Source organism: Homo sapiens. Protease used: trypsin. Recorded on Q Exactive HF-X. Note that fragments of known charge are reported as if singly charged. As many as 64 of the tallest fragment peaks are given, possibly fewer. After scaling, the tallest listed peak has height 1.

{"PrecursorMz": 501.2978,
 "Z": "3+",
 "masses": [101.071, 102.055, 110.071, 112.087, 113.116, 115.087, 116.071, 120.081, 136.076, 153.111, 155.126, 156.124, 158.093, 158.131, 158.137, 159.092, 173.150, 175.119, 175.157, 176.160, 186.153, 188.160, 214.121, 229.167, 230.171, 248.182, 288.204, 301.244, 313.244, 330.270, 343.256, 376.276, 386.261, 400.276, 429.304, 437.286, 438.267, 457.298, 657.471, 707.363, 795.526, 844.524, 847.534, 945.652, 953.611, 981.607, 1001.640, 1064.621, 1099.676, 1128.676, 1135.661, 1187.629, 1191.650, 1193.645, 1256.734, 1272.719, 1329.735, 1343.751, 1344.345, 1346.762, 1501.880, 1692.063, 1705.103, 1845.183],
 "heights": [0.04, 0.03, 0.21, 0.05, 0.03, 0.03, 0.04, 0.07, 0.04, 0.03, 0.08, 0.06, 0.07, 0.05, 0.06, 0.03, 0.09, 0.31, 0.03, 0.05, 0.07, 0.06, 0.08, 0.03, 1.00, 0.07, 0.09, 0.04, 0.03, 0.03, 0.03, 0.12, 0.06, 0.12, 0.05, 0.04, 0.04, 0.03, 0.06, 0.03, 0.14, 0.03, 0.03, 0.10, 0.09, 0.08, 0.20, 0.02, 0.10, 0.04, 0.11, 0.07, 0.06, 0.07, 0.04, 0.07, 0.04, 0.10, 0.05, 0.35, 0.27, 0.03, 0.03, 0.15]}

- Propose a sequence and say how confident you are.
  (tmt)-HAK(tmt)WFQAR (prob. 99%)

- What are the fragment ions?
  101.071 immonium Q | 110.071 immonium H | 112.087 immonium R-NH3 | 120.081 immonium F | 158.093 y1-NH3 | 159.092 immonium W | 175.119 y1 | 230.171 whole tag | 438.267 b2 | 707.363 y5 | 795.526 b3 | 953.611 a4 | 981.607 b4 | 1064.621 y6 | 1128.676 b5 | 1135.661 y7 | 1256.734 b6 | 1501.880 parent

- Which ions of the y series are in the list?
  y1, y5, y6 and y7.

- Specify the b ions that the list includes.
  b2, b3, b4, b5 and b6.

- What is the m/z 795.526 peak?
  m/z 795.526 is b3: the first 3 residues (HAK), charge 1+.